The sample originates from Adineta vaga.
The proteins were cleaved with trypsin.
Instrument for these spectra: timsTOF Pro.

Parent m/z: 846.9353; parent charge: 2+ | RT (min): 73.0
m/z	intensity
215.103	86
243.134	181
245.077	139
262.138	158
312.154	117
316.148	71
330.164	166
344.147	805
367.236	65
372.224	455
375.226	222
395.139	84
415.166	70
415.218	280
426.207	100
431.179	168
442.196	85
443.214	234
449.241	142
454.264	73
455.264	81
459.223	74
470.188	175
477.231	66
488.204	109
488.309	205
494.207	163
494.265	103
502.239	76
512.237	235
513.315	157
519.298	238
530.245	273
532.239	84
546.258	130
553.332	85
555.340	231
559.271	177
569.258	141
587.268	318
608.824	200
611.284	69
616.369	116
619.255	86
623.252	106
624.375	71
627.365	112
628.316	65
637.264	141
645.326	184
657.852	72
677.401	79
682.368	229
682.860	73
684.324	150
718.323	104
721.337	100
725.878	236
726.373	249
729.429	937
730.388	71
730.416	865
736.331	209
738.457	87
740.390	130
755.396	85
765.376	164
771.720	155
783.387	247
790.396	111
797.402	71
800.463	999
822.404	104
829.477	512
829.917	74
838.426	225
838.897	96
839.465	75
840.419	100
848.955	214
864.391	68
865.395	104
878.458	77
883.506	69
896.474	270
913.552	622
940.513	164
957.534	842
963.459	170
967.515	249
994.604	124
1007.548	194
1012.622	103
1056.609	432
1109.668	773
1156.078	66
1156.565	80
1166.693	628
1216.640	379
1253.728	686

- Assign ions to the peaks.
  [(262.138, "y2"), (375.226, "y3"), (488.309, "y4"), (616.369, "y5"), (730.416, "y6"), (829.477, "y7"), (957.534, "y8"), (1056.609, "y9"), (1216.640, "y10"), (608.824, "y10++"), (682.368, "y11++"), (725.878, "y12++"), (790.396, "y13++"), (243.134, "b2"), (330.164, "b3"), (477.231, "b4"), (637.264, "b5"), (736.331, "b6"), (864.391, "b7"), (963.459, "b8"), (940.513, "y8-NH3"), (312.154, "b3-H2O"), (459.223, "b4-H2O"), (619.255, "b5-H2O"), (718.323, "b6-H2O"), (449.241, "a4"), (838.426, "p-NH3++"), (395.139, "int. SFC[Carbamidomethyl]"), (455.264, "int. VNQI"), (494.207, "int. SFC[Carbamidomethyl]V"), (726.373, "y12++ M+1")]

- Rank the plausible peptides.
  {"IESFC[Carbamidomethyl]VQVNQILDK": "confident"}

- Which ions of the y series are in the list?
  y2, y3, y4, y5, y6, y7, y8, y9, y10, y11, y12 and y13.

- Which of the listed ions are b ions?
  b2, b3, b4, b5, b6, b7 and b8.